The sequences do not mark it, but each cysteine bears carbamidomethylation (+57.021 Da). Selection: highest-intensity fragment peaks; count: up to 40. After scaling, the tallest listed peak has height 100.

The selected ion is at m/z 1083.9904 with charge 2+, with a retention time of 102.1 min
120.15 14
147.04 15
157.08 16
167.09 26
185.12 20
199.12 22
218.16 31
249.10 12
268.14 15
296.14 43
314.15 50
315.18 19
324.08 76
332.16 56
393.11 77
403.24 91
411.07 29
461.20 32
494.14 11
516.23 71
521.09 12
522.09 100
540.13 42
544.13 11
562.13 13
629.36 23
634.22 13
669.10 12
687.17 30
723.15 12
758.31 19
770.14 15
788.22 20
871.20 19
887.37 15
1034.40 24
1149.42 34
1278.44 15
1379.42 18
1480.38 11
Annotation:
147.04 y1
218.16 y2
332.16 y3
403.24 y4
516.23 y5
629.36 y6
758.31 y7
887.37 y8
1034.40 y9
1149.42 y10
1278.44 y11
324.08 b3
411.07 b4
540.13 b5
687.17 b6
788.22 b7
314.15 y3-H2O
393.11 b4-H2O
522.09 b5-H2O
669.10 b6-H2O
770.14 b7-H2O
871.20 b8-H2O
199.12 a2
296.14 a3
120.15 F immonium
First choice: [Gln->pyro-Glu]-QDPSEFTTEDFEEIIANAK
Match confidence: confident
Other contenders: none in contention
Matched intensity: 80%
Backbone bonds with an ion: 16 of 18
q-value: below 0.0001
Protein match: Uncharacterized protein (SPN3US_0135, G5DEM8)
Position in protein: 30-48
Order taken from the database: Q1-P3

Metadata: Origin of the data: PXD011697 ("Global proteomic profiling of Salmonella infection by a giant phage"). The sample originates from Salmonella phage SPN3US. Conditions of this sample: material: cells; medium: M9CA medium with glucose. Proteolysis was carried out with trypsin. MS/MS acquired on Orbitrap Fusion Lumos. Fragment m/z values are accurate only to about 0.5.